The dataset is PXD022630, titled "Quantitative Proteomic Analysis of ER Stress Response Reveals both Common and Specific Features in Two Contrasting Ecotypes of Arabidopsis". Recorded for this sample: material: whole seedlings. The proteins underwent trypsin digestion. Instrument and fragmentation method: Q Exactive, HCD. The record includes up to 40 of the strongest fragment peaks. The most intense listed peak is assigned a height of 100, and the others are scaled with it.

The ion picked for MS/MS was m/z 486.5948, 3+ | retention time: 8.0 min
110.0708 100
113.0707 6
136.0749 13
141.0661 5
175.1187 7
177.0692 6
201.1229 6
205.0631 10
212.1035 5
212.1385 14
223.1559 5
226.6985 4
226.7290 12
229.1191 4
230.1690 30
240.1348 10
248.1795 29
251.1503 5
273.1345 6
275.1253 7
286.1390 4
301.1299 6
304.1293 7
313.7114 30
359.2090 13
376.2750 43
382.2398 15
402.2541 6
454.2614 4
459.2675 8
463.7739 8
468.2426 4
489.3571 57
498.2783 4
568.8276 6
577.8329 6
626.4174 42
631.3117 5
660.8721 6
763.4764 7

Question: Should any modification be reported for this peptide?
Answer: Yes, modified as follows: oxidation on M1 and a TMT 6/10/11-plex tag on K10.

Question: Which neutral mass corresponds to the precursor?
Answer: With 1.00728 as the proton mass, (m/z − 1.00728) × 3 = 1456.763 Da.

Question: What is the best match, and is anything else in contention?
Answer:
* M[+15.9949]GVEVYHHLK[+229.1629], confident, 99%

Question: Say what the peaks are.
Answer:
110.0708	imm. H
136.0749	imm. Y
141.0661	b2-CH4SO
177.0692	a2
201.1229	internal VE-CO
205.0631	b2
223.1559	internal HL-CO
229.1191	internal VE
230.1690	tag ion
240.1348	b3-CH4SO
251.1503	internal HL
273.1345	internal YH-CO
275.1253	internal HH
286.1390	internal GVE
301.1299	internal YH
304.1293	b3
313.7114	y3²⁺
376.2750	y1
382.2398	y4²⁺
463.7739	y5²⁺
468.2426	b5-CH4SO
489.3571	y2
568.8276	y7-H2O²⁺
577.8329	y7²⁺
626.4174	y3
631.3117	b6-CH4SO
763.4764	y4

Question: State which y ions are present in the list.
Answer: y1, y2, y3, y4, y5 and y7.

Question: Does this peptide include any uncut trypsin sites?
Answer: Zero.